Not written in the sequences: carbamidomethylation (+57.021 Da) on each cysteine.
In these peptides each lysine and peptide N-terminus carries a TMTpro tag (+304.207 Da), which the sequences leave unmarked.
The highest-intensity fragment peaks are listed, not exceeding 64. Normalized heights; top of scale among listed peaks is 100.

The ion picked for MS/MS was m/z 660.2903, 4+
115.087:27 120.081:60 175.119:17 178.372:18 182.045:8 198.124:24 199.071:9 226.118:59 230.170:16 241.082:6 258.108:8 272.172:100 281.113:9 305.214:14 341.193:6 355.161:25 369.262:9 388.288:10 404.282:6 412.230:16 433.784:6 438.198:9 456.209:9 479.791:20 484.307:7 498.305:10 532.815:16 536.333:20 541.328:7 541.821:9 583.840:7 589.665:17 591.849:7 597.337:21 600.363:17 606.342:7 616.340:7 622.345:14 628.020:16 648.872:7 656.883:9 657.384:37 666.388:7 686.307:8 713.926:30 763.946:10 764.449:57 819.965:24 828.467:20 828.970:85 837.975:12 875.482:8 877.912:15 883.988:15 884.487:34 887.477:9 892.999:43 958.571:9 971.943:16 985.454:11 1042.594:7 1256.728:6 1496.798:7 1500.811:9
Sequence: KEES[+79.9663]EESDDDMGFGLFD
Chance of being right: 60%
Competing matches: KEESEES[+79.9663]DDDMGFGLFD (prob. 25%)
The doubt is over which residue is modified.
Annotated peaks, assuming the first: [(120.081, "Imm-F"), (281.113, "y2"), (305.214, "whole tag"), (369.262, "b1^2+"), (433.784, "b2^2+"), (498.305, "b3^2+"), (532.815, "b4-H3PO4^2+"), (597.337, "b5-H3PO4^2+"), (877.912, "b10-H3PO4^2+"), (971.943, "b12-H3PO4^2+")]

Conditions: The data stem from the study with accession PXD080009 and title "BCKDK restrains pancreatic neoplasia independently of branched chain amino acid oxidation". The biological material was derived from Mus musculus. The sample: material: pancreas tissue; extract: phosphopeptide enrichment (Fe-NTA). The peptides come from proteins digested with trypsin. Fragment spectra were generated by HCD and measured on Orbitrap Fusion Lumos.